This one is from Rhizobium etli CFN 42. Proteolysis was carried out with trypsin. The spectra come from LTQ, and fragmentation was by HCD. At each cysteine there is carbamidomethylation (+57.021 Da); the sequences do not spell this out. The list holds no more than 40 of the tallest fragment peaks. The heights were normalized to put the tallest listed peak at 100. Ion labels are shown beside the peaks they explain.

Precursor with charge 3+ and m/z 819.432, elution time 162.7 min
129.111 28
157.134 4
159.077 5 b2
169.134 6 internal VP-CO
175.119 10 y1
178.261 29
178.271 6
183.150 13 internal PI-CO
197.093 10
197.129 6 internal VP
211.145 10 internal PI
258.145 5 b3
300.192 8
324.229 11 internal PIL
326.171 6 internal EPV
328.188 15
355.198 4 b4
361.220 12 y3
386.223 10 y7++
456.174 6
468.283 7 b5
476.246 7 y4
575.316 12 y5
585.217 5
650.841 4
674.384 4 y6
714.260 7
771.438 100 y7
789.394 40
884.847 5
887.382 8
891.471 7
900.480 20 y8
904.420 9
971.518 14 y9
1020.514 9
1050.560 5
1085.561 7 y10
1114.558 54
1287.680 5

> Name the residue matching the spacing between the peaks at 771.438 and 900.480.
The spacing comes out at 129.042. That corresponds to glutamate (E), residue mass 129.043.

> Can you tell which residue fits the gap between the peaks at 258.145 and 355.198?
The gap is 97.053, which matches proline (P), residue mass 97.053.

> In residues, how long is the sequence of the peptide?
23 amino acid residues.

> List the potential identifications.
* TGVPILLNTSFNNNAEPVVDSVR, 0.99